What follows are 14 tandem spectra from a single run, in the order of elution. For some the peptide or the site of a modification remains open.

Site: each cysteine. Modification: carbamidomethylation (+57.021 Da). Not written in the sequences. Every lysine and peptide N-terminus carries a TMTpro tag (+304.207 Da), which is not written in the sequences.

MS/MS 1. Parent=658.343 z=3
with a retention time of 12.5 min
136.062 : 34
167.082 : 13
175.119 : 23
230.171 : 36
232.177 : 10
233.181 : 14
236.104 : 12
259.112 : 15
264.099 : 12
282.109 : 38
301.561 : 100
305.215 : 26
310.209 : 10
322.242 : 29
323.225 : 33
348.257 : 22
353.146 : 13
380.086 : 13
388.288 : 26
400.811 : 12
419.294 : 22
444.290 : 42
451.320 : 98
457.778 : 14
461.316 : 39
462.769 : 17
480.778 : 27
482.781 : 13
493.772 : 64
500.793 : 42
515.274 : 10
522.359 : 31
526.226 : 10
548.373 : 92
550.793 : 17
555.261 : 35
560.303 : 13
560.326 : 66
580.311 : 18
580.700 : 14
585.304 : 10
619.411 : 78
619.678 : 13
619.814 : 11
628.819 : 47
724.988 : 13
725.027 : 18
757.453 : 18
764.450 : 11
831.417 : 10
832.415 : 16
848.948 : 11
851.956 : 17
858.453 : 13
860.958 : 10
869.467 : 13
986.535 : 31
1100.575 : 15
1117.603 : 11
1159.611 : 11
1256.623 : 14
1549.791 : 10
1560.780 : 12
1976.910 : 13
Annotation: 451.320 = y1; 522.359 = y2; 619.411 = y3; 310.209 = y3++; 461.316 = b1; 986.535 = b6; 493.772 = b6++; 1100.575 = b7; 550.793 = b7++; 585.304 = b8-H3PO4++; 1256.623 = b9-H3PO4; 628.819 = b9-H3PO4++; 526.226 = int. PGQQD; 305.215 = intact tag
Top candidate: RPGQQDNS(+79.97)SPAK - 55%; RPGQQDNSS(+79.97)PAK - 45%

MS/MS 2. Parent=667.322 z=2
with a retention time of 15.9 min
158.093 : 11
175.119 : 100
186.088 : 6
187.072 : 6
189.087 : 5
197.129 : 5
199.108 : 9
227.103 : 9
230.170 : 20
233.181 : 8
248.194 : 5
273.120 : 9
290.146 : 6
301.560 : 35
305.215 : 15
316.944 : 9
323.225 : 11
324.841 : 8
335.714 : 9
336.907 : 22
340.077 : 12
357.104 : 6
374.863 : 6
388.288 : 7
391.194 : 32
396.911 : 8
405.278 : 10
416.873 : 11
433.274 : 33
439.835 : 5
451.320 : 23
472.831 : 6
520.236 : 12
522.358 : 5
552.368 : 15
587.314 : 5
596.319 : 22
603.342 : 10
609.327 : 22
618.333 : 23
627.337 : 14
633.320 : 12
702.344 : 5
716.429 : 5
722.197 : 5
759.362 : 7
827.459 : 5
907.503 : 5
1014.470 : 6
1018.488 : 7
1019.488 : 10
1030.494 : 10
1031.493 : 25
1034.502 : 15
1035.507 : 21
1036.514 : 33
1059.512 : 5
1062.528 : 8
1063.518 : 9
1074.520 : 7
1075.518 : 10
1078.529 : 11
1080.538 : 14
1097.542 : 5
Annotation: 175.119 = y1; 290.146 = y2; 391.194 = y3; 520.236 = y4; 633.320 = y5; 433.274 = b1; 158.093 = y1-NH3; 273.120 = y2-NH3; 702.344 = y6-H3PO4; 603.342 = b3-H3PO4; 716.429 = b4-H3PO4; 405.278 = a1; 618.333 = parent-H3PO4++; 305.215 = intact tag
Top candidate: QTS(+79.97)IETDR - 90%; QT(+79.97)SIETDR - 10%
Calculated mass: 1332.6247 Da | Bond coverage: 6 of 7

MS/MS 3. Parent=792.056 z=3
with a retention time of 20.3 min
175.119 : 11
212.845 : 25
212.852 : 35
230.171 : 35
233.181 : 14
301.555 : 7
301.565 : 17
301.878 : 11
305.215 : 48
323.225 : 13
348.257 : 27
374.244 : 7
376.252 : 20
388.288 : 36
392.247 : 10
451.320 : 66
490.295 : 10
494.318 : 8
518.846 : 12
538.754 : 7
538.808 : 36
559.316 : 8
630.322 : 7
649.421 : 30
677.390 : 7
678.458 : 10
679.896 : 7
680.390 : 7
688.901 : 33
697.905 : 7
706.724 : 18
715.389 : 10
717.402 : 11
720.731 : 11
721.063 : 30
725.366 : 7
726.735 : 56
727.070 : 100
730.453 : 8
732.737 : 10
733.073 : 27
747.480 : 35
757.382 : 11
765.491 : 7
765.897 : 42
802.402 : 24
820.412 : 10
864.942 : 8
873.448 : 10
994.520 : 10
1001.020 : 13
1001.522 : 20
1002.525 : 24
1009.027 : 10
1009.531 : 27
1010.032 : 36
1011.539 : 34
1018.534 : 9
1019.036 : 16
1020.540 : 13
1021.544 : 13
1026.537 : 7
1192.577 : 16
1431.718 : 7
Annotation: 451.320 = y1; 678.458 = y3; 376.252 = b1; 490.295 = b2; 747.480 = y4-H3PO4; 374.244 = y4-H3PO4++; 688.901 = y10-H3PO4++; 559.316 = b3-H3PO4; 802.402 = b5-H3PO4; 1002.525 = b7-H3PO4; 1431.718 = b11-H3PO4; 348.257 = a1; 305.215 = intact tag
Top candidate: ANS(+79.97)QDSLASRDS(+79.97)ARK - 80%; ANS(+79.97)QDS(+79.97)LASRDSARK - 5%

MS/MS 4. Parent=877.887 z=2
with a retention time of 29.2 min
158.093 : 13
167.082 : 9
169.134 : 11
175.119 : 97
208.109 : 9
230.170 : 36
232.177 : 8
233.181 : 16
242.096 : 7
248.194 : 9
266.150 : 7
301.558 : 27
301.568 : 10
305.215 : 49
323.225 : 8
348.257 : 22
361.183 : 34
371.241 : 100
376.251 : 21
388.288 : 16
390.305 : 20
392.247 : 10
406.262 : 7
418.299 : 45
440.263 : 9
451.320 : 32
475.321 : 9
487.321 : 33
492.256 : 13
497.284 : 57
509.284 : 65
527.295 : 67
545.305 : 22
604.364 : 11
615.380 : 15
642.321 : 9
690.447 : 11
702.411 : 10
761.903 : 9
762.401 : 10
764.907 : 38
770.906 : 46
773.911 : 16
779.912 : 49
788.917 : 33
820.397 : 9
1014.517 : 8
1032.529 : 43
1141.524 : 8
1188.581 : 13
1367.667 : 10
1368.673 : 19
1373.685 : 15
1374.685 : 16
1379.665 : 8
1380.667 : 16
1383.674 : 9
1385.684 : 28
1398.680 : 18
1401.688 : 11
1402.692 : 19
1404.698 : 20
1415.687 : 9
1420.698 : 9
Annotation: 175.119 = y1; 371.241 = y3; 418.299 = b1; 158.093 = y1-NH3; 440.263 = y4-H3PO4; 527.295 = y5-H3PO4; 642.321 = y6-H3PO4; 487.321 = b2-H3PO4; 615.380 = b3-H3PO4; 702.411 = b4-H3PO4; 1032.529 = b7-H3PO4; 390.305 = a1; 305.215 = intact tag
Top candidate: LS(+79.97)QSSQDSS(+79.97)PVR - 80%; LSQS(+79.97)SQDSS(+79.97)PVR - 10%

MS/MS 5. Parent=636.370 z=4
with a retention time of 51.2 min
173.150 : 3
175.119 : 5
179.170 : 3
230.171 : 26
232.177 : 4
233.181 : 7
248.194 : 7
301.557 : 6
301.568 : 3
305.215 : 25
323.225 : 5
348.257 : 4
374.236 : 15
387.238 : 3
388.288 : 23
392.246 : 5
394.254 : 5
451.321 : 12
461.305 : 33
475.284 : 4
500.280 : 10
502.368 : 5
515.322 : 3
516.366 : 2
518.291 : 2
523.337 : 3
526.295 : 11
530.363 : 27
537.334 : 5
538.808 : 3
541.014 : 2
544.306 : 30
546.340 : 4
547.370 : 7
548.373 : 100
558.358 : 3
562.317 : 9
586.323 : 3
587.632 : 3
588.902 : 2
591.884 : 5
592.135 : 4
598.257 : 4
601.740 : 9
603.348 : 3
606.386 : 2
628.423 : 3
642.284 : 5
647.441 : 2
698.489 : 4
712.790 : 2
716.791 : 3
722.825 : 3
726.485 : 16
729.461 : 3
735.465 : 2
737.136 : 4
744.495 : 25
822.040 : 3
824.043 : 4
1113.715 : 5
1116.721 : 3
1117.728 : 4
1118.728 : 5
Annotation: 451.321 = y1; 548.373 = y2; 647.441 = y3; 744.495 = y4; 588.902 = y5++; 601.740 = y8+++; 392.246 = b1; 530.363 = y2-H2O; 726.485 = y4-H2O; 475.284 = b2-H3PO4; 642.284 = b3-H3PO4; 586.323 = b5-H3PO4++; 305.215 = intact tag
Top candidate: ST(+79.97)S(+79.97)PKPKPVPK - 75%; S(+79.97)TS(+79.97)PKPKPVPK - 25%

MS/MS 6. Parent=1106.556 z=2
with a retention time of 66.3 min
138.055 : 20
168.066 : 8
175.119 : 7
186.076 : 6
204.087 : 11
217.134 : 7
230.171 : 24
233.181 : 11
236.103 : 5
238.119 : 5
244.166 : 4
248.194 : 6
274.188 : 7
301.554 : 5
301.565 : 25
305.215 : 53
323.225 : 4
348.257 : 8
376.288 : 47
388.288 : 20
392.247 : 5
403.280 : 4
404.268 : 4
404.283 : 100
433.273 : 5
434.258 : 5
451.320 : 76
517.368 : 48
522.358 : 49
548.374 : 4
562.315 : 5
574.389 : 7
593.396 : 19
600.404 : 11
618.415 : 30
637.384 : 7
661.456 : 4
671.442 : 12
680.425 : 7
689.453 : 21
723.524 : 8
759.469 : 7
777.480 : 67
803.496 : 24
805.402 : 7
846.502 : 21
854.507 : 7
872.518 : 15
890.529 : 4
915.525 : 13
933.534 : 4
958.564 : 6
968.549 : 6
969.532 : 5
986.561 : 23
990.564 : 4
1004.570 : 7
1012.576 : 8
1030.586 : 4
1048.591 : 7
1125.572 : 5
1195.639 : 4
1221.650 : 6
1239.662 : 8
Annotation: 451.320 = y1; 522.358 = y2; 593.396 = y3; 680.425 = y4; 777.480 = y5; 404.283 = b1; 517.368 = b2; 618.415 = b3; 689.453 = b4; 803.496 = b5; 759.469 = y5-H2O; 846.502 = y6-H3PO4; 933.534 = y7-H3PO4; 1030.586 = y8-H3PO4; 600.404 = b3-H2O; 671.442 = b4-H2O; 872.518 = b6-H3PO4; 986.561 = b7-H3PO4; 376.288 = a1; 661.456 = a4; 305.215 = intact tag
Top candidate: VLTANS(+79.97)NPSS(+79.97)PSAAK - 65%; VLTANSNPS(+79.97)S(+79.97)PSAAK - 30%

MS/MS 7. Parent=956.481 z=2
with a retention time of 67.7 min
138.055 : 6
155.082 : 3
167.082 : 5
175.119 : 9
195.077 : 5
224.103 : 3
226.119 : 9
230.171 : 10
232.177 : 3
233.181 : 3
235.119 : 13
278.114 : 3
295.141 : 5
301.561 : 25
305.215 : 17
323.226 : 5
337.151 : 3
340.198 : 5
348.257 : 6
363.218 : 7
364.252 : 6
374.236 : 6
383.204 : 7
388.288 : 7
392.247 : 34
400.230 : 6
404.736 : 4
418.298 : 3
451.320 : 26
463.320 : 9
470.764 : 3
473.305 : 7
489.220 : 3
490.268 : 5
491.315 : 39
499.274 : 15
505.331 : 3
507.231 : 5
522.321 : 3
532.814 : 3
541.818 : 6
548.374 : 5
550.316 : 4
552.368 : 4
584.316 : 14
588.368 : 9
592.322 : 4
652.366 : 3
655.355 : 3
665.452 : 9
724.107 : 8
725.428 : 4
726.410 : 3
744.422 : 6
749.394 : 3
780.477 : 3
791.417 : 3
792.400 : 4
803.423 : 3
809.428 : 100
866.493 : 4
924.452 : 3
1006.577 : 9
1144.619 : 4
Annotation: 451.320 = y1; 552.368 = y2; 665.452 = y3; 780.477 = y4; 1006.577 = y6; 392.247 = b1; 505.331 = b2; 652.366 = b3; 588.368 = b3-CH4SO; 364.252 = a1; 305.215 = intact tag
Top candidate: SLM(+15.99)SS(+79.97)PEDLTK - 55%; SLM(+15.99)S(+79.97)SPEDLTK - 30%

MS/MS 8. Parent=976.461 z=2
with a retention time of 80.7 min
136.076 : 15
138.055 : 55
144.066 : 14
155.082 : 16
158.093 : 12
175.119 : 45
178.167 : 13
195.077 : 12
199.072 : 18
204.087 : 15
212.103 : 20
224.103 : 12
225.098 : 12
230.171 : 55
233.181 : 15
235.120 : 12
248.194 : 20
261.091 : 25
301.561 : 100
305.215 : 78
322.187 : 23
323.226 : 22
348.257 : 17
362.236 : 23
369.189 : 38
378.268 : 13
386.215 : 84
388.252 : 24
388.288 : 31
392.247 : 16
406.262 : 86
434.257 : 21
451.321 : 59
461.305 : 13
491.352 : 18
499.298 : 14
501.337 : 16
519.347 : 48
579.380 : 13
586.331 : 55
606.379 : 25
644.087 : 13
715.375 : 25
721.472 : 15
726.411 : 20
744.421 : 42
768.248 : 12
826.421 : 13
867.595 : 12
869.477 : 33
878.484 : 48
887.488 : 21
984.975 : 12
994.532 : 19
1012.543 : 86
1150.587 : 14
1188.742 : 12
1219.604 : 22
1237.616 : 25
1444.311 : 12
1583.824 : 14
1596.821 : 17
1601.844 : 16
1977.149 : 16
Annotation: 175.119 = y1; 386.215 = y4; 499.298 = y5; 586.331 = y6; 715.375 = y7; 1012.543 = y10; 406.262 = b1; 519.347 = b2; 606.379 = b3; 158.093 = y1-NH3; 369.189 = y4-NH3; 994.532 = y10-H2O; 501.337 = b2-H2O; 378.268 = a1; 491.352 = a2; 212.103 = int. PGG; 305.215 = intact tag
Top candidate: TISS(+79.97)S(+79.97)PSIESLPGGR - 95%
Calculated mass: 1950.9025 Da | Bond coverage: 9 of 14

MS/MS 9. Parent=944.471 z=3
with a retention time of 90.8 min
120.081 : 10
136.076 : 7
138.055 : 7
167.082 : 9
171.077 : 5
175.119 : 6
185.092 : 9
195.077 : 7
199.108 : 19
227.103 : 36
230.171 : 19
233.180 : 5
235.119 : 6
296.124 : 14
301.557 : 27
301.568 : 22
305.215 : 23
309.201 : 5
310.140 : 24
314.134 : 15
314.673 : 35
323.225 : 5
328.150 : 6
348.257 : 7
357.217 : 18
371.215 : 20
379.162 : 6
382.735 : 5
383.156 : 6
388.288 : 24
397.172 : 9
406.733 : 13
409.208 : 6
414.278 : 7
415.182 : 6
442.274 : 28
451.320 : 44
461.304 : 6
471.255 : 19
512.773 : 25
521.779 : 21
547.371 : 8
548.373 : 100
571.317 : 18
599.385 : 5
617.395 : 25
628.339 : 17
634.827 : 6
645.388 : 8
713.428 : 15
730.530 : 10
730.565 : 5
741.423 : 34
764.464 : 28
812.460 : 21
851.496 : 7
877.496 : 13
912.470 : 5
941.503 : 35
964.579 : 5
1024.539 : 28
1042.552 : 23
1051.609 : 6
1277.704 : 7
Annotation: 451.320 = y1; 548.373 = y2; 442.274 = b1; 571.317 = b2; 628.339 = b3; 314.673 = b3++; 741.423 = b4; 371.215 = b4++; 812.460 = b5; 406.733 = b5++; 941.503 = b6; 471.255 = b6++; 1042.552 = b7; 521.779 = b7++; 634.827 = b9++; 617.395 = y3-H3PO4; 309.201 = y3-H3PO4++; 764.464 = y4-H3PO4; 382.735 = y4-H3PO4++; 851.496 = y5-H3PO4; 964.579 = y6-H3PO4; 1051.609 = y7-H3PO4; 1277.704 = y9-H3PO4; 1024.539 = b7-H2O; 512.773 = b7-H2O++; 414.278 = a1; 713.428 = a4; 167.082 = int. SP-H2O; 185.092 = int. SP; 199.108 = int. TP; 227.103 = int. PE; 296.124 = int. SPE-H2O; 310.140 = int. ETP-H2O; 314.134 = int. SPE; 328.150 = int. ETP; 415.182 = int. PETS; 120.081 = imm(F); 305.215 = intact tag
Top candidate: HEGLAETPETSPESLSFS(+79.97)PK - 99%
Calculated mass: 2830.3923 Da | Bond coverage: 10 of 19

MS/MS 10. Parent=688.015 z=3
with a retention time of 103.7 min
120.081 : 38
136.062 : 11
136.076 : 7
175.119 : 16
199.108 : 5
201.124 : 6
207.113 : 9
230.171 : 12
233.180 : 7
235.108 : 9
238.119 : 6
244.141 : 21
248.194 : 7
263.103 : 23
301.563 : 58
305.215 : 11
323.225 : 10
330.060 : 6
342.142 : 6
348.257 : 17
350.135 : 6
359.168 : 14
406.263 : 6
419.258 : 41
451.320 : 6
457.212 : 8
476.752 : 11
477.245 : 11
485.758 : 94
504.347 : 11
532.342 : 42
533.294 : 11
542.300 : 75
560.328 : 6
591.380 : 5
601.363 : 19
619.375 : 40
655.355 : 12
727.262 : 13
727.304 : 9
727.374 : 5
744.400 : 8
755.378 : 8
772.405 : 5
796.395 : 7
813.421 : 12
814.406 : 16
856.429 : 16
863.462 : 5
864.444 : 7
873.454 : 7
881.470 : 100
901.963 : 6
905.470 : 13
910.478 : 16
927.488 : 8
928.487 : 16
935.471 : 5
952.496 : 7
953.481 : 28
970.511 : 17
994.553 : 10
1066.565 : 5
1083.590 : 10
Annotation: 175.119 = y1; 419.258 = b1; 532.342 = b2; 619.375 = b3; 881.470 = b5; 994.553 = b6; 244.141 = y2-H3PO4; 359.168 = y3-H3PO4; 772.405 = y7-H3PO4; 873.454 = y8-H3PO4; 970.511 = y9-H3PO4; 485.758 = y9-H3PO4++; 1083.590 = y10-H3PO4; 542.300 = y10-H3PO4++; 601.363 = b3-H2O; 863.462 = b5-H2O; 864.444 = b5-NH3; 504.347 = a2; 591.380 = a3; 655.355 = parent-H3PO4+++; 199.108 = int. PT; 201.124 = int. LS; 207.113 = int. SF-CO; 235.108 = int. SF; 263.103 = int. FD; 350.135 = int. SFD; 120.081 = imm(F); 305.215 = intact tag
Top candidate: NLSFDIPTGSLRDS(+79.97)R - 98%
Calculated mass: 2061.0217 Da | Bond coverage: 6 of 14

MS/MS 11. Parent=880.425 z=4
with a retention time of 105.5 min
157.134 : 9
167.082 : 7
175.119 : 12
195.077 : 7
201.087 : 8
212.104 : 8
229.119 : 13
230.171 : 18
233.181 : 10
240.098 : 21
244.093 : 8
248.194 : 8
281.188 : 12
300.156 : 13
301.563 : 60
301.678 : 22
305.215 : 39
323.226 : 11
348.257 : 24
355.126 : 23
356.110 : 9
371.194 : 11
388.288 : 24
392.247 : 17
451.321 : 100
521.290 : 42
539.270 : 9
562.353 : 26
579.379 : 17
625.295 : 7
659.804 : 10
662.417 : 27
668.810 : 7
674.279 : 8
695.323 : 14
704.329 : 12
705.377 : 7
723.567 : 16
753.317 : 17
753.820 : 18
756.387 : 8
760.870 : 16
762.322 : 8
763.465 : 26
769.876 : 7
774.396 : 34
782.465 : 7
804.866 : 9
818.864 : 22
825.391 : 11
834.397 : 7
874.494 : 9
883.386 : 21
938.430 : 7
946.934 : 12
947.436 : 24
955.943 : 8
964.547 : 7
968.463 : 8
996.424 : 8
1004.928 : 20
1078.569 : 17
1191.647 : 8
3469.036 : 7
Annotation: 451.321 = y1; 579.379 = y2; 392.247 = b1; 521.290 = b2; 705.377 = b4; 762.322 = b12++; 818.864 = b13++; 883.386 = b14++; 1004.928 = b16++; 562.353 = y2-NH3; 662.417 = y3-H2O; 763.465 = y4-CH4SO; 1078.569 = y7-CH4SO; 774.396 = b5-H3PO4; 674.279 = b10-H2O++; 753.317 = b12-H2O++; 769.876 = b13-H3PO4++; 834.397 = b14-H3PO4++; 955.943 = b16-H3PO4++; 996.424 = b16-NH3++; 300.156 = int. DLA; 371.194 = int. IEQ; 305.215 = intact tag; 753.820 = b12-H2O++ isotope
Top candidate: SEPSS(+79.97)PDHGSSAIEQDLAALDAEM(+15.99)TQK - 85%
Calculated mass: 3517.6417 Da | Bond coverage: 9 of 26

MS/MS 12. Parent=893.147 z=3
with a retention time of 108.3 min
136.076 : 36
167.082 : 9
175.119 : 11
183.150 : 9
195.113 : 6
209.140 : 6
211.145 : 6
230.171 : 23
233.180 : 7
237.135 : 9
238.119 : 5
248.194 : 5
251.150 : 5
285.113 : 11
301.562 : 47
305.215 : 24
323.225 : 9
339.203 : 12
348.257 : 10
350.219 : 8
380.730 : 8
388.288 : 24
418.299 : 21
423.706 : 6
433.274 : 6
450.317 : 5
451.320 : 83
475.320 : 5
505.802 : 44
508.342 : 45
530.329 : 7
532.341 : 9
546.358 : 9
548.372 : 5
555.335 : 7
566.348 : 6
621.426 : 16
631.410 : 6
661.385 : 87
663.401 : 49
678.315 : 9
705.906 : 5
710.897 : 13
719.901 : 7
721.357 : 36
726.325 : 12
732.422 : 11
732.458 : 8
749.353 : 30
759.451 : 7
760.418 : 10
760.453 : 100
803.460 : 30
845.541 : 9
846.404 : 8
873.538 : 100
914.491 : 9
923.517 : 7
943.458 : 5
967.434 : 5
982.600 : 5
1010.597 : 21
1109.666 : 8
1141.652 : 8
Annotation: 451.320 = y1; 566.348 = y2; 663.401 = y3; 418.299 = b1; 546.358 = b2; 661.385 = b3; 760.453 = b4; 873.538 = b5; 1010.597 = b6; 505.802 = b6++; 1109.666 = b7; 555.335 = b7++; 719.901 = b11++; 732.422 = y4-H3PO4; 803.460 = y5-H3PO4; 1141.652 = y8-H3PO4; 710.897 = b11-H2O++; 732.458 = a4; 845.541 = a5; 982.600 = a6; 183.150 = int. PL-CO; 209.140 = int. HV-CO; 211.145 = int. PL; 237.135 = int. HV; 251.150 = int. IH; 339.203 = int. PLQ; 350.219 = int. VIH; 305.215 = intact tag
Top candidate: LQDVIHVQGGSPLQAS(+79.97)PDK - 98%
Calculated mass: 2676.4133 Da | Bond coverage: 11 of 18

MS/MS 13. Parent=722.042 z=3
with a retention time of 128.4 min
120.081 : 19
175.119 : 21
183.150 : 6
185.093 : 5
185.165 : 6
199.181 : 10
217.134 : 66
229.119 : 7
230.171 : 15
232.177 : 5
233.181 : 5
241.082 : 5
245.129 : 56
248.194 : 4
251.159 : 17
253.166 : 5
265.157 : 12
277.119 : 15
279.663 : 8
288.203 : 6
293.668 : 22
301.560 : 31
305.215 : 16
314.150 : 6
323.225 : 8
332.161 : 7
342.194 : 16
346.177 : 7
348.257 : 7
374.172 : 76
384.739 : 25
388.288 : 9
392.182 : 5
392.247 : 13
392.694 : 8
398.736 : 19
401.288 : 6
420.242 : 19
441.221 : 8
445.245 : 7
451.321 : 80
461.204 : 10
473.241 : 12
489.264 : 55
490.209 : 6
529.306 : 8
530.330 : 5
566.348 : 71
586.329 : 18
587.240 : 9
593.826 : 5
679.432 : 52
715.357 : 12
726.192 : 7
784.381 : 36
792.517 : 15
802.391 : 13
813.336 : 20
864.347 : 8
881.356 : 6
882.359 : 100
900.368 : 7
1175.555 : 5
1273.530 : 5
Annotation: 451.321 = y1; 566.348 = y2; 679.432 = y3; 792.517 = y4; 420.242 = b1; 587.240 = b2; 813.336 = b4; 900.368 = b5; 1273.530 = b8; 489.264 = b2-H3PO4; 715.357 = b4-H3PO4; 802.391 = b5-H3PO4; 882.359 = b5-H2O; 1175.555 = b8-H3PO4; 392.247 = a1; 185.093 = int. SP; 217.134 = int. PF-CO; 229.119 = int. EV; 245.129 = int. PF; 277.119 = int. FE; 314.150 = int. SPF-H2O; 332.161 = int. SPF; 374.172 = int. PFE; 461.204 = int. ESPF; 473.241 = int. PFEV; 586.329 = int. PFEVI; 120.081 = imm(F); 305.215 = intact tag
Top candidate: DS(+79.97)PESPFEVIIDK - 99%
Calculated mass: 2163.0998 Da | Bond coverage: 9 of 12

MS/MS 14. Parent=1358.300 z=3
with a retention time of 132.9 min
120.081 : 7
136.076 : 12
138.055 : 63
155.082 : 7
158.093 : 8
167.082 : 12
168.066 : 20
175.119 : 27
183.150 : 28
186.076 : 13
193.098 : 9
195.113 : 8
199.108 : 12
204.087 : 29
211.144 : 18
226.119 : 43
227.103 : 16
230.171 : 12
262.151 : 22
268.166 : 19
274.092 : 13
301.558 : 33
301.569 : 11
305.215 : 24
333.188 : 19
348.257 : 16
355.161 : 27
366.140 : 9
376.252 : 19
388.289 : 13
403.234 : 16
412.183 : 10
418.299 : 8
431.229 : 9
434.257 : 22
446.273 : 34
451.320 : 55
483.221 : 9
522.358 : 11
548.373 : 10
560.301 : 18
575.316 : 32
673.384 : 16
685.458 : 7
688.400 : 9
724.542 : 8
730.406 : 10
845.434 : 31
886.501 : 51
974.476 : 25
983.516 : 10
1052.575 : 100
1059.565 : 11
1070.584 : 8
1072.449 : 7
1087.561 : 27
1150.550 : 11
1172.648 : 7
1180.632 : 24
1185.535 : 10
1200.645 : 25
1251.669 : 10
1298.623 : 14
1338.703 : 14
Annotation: 175.119 = y1; 262.151 = y2; 333.188 = y3; 446.273 = y4; 575.316 = y5; 688.400 = y6; 886.501 = y8; 1150.550 = y10; 434.257 = b1; 1072.449 = b7; 1185.535 = b8; 1298.623 = b9; 158.093 = y1-NH3; 1052.575 = y10-H3PO4; 1180.632 = y12-H3PO4; 1251.669 = y13-H3PO4; 1338.703 = y14-H3PO4; 560.301 = b3-H3PO4; 673.384 = b4-H3PO4; 730.406 = b5-H3PO4; 845.434 = b6-H3PO4; 974.476 = b7-H3PO4; 1087.561 = b8-H3PO4; 1200.645 = b9-H3PO4; 183.150 = int. LP-CO; 199.108 = int. PT; 211.144 = int. LP; 226.119 = int. PQ; 227.103 = int. EP; 268.166 = int. PLG; 355.161 = int. EPQ; 412.183 = int. PQEG; 431.229 = int. PLGY; 483.221 = int. PQEGA; 136.076 = imm(Y); 305.215 = intact tag
Top candidate: EGS(+79.97)LGDELLPLGYAEPEPQEGASAGAPS(+79.97)PTLELASR - 90%
Calculated mass: 4071.8928 Da | Bond coverage: 12 of 35

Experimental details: The sample originates from Mus musculus. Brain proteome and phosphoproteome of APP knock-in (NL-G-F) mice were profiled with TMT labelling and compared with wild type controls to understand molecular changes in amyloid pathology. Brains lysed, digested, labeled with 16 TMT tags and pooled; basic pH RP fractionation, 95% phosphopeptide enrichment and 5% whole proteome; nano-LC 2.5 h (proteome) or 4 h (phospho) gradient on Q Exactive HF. Sample details: material: brain. Digested with trypsin. These are HCD spectra acquired on Q Exactive HF.